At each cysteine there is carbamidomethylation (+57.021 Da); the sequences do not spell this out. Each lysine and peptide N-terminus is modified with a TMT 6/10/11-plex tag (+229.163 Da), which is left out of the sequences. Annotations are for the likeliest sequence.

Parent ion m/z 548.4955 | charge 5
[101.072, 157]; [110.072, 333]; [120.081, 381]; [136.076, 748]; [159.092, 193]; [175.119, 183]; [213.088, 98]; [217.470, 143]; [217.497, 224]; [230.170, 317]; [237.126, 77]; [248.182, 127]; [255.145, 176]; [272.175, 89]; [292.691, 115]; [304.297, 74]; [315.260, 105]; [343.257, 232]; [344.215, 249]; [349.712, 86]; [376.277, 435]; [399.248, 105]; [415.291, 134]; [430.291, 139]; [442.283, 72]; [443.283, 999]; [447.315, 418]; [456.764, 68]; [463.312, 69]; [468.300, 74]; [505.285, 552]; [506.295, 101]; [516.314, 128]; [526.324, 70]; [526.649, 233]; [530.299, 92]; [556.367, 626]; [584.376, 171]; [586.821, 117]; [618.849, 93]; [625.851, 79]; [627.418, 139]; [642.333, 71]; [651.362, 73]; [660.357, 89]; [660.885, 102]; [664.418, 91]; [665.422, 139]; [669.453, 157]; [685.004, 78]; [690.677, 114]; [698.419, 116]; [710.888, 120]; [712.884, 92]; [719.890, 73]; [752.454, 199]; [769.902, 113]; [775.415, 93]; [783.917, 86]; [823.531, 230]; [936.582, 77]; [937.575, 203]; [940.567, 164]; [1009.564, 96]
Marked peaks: y1 +K (376.277) | y2 +A (447.315) | y3 +H (584.376) | y3++ (292.691) | y4 +N (698.419) | y4++ (349.712) | y5++ +V (399.248) | y6++ +D (456.764) | y7 +P (1009.564) | y7++ (505.285) | y8++ +Y (586.821) | y16+++ (690.677) | b1 +N (344.215) | b2 +V (443.283) | b3 +I (556.367) | b4 +I (669.453) | b9++ (625.851) | b11++ +ST (719.890) | b12++ +Q (783.917) | y2-NH3 (430.291) | y9-NH3++ (642.333) | b10-H2O++ (660.357) | b11-H2O++ (710.888) | b12-NH3++ (775.415) | a2 (415.291) | internal PD (213.088) | immonium Q (101.072) | immonium H (110.072) | immonium Y (136.076) | immonium W (159.092) | intact tag (230.170)
Suggested sequence: NVIIWGNHSSTQYPDVNHAK (0.99)
PTMs: only the fixed ones
Mass error: +2.5 ppm
Explained intensity: 62%
Bonds covered: 14 of 19
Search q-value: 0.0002
Protein: Malate dehydrogenase, cytoplasmic (Mdh1, O88989)
Position in protein: 180-199
Protein's organism: Rattus norvegicus

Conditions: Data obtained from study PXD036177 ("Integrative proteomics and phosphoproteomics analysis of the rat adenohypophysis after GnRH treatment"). The sample derives from Rattus norvegicus. Recorded for this sample: material: adenohypophysis; multiplexed conditions: negative control and GnRH (gonadorelin) treated. Digestion enzyme: trypsin. The spectra come from Q Exactive HF, and fragmentation was by HCD.